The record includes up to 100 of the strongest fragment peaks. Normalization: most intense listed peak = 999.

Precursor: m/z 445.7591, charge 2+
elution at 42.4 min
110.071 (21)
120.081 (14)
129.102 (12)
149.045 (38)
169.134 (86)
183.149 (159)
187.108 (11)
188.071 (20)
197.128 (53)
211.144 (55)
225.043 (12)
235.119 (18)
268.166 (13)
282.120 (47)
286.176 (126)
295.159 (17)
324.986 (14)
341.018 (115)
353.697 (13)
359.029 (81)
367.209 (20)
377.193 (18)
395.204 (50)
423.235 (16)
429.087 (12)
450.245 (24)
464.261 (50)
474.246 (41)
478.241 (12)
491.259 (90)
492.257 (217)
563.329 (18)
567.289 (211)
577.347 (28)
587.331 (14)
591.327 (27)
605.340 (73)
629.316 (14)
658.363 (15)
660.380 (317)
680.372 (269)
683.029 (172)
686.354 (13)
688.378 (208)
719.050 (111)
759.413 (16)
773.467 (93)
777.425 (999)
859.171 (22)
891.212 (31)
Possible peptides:
* IPLGSHPVA, 0.99
Modifications: none
Elemental formula: C41H67N11O11
Precursor error: +1.7 ppm
Backbone bonds with an ion: 5 of 8
Precursor neutral mass: 889.504 Da
Residues the ladder does not order: G4-S5, P7-A9
Annotated peaks: immonium H = 110.071, int. PV-CO = 169.134, a2 = 183.149, int. PV = 197.128, b2 = 211.144, int. HP = 235.119, y3-H2O = 268.166, int. GSH = 282.120, y3 = 286.176, int. LGSH = 395.204, y4 = 423.235, y5-H2O = 492.257, y6 = 567.289, a6 = 577.347, b6-H2O = 587.331, b6 = 605.340, y7 = 680.372, y8-H2O = 759.413, y8 = 777.425

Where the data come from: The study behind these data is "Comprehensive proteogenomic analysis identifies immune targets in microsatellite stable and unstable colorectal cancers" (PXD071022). Material from Homo sapiens was analysed. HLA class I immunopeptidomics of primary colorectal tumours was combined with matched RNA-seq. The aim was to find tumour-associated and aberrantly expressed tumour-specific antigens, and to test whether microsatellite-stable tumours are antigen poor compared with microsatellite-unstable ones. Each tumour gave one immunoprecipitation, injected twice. The sample: material: primary tumor tissue (colon); clinical group: colorectal adenocarcinoma; extract: HLA class I peptides (W6/32 immunoprecipitation). The peptides were measured without protease digestion. These spectra were measured on Orbitrap Ascend.